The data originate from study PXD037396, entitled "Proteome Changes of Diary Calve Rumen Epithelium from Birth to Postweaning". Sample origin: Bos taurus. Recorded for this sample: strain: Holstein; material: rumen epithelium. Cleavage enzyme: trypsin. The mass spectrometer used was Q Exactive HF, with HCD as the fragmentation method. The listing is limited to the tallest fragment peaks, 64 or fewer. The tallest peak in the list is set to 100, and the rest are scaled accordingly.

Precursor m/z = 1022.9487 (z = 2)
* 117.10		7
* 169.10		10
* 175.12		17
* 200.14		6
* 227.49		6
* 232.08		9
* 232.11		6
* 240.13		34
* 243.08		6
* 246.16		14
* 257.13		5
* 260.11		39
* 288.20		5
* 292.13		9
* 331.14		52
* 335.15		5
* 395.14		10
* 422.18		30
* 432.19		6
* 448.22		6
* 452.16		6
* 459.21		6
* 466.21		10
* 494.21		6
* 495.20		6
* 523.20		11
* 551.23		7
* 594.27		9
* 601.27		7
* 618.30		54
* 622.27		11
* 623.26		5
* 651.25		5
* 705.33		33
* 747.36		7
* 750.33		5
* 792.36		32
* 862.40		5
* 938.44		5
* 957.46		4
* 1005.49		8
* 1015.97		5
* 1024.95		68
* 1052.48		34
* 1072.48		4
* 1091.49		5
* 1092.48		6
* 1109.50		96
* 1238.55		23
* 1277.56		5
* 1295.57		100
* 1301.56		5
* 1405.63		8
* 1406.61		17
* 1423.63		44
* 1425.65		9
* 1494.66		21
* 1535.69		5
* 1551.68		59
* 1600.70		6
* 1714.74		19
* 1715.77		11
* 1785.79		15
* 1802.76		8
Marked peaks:
ion	m/z
y1	175.12
y2	335.15
y3	422.18
y5	618.30
y6	705.33
y7	792.36
y9	1052.48
y10	1109.50
y11	1238.55
y12	1295.57
y13	1423.63
y14	1494.66
y15	1551.68
y16	1714.74
y17	1785.79
b2	260.11
b3	331.14
b4	494.21
b5	551.23
b6	622.27
b7	750.33
y5-NH3	601.27
y10-H2O	1091.49
y10-NH3	1092.48
y12-H2O	1277.56
y13-H2O	1405.63
y13-NH3	1406.61
a2	232.11
a4	466.21
a6	594.27
C(cam)A internal	232.08
GAQ internal	257.13
AYG internal	292.13
C(cam)AY internal	395.14
C(cam)AYG internal	452.16
First choice: VC(cam)AYGAQGEGPYSSPVSC(cam)R (prob. 99%)
Modifications: carbamidomethylation on C2 and carbamidomethylation on C18
Molecular formula: C85H129N25O30S2
Matched intensity: 74%
Bonds covered: 15 of 18
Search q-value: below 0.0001
Species: Bos taurus
Observed mass: 2043.883 Da